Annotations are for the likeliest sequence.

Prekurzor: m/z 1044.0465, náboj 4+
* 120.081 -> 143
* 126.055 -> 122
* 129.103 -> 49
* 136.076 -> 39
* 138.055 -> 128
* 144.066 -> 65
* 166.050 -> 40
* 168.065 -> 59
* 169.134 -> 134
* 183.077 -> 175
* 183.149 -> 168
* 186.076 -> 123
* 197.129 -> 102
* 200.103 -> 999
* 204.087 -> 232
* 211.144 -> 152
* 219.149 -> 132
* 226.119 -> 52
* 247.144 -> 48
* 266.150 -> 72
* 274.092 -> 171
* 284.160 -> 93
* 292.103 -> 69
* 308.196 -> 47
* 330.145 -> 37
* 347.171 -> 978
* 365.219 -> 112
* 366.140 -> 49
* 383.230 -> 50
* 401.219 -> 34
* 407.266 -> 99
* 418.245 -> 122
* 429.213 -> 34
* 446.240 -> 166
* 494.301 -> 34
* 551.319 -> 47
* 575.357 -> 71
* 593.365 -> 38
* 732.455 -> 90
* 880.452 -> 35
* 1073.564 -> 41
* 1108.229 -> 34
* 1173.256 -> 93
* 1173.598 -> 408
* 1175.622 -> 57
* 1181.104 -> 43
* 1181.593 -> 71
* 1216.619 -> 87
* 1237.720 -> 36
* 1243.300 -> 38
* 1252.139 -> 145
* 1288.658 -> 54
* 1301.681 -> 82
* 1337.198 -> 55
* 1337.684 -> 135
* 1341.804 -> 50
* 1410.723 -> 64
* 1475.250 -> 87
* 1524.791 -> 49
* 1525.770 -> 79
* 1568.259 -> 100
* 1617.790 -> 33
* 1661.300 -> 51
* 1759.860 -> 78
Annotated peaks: 120.081: imm. F; 129.103: y1-H2O; 169.134: int VP-CO; 183.077: b2-NH3; 183.149: int PL-CO; 197.129: int VP; 200.103: b2; 211.144: int PL; 219.149: int FV-CO; 247.144: int FV; 266.150: int PVS-H2O; 284.160: int PVS; 308.196: int PLP; 330.145: b3-NH3; 347.171: b3; 383.230: int PVSV; 407.266: int VPLP; 418.245: a4; 429.213: b4-NH3; 446.240: b4; 494.301: int PLPVS; 593.365: int PLPVSV; 1173.256: y32+++; 1181.104: y20++; 1216.619: y21++; 1243.300: y34+++; 1252.139: y22++; 1288.658: y11; 1301.681: y23++; 1337.198: y24++; 1410.723: y25++; 1475.250: y26++; 1524.791: y27++; 1568.259: y28++
Possible sequences:
1. AQFVPLPVSVSVEFAVAATDC[Carbamidomethyl]IAK[Carbamidomethyl]EVVDPTKC[Carbamidomethyl]NLLAEK (prob. 20%)
2. AQFVPLPVSVSVEFAVAATDC[Carbamidomethyl]IAKE[Carbamidomethyl]VVDPTKC[Carbamidomethyl]NLLAEK (prob. 10%)
3. none of these (prob. 70%)
Too few site-determining ions to place the modification firmly.
Measured neutral mass: 4172.157 Da

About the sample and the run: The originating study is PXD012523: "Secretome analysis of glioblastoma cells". The material is from Homo sapiens. Sample details: strain: LN308 glioblastoma cell line; material: conditioned medium (secretome); medium: serum-free DMEM; extract: ethanol-precipitated proteins, tryptic digest. enzyme=trypsin. How were the spectra acquired? On Q Exactive, using HCD.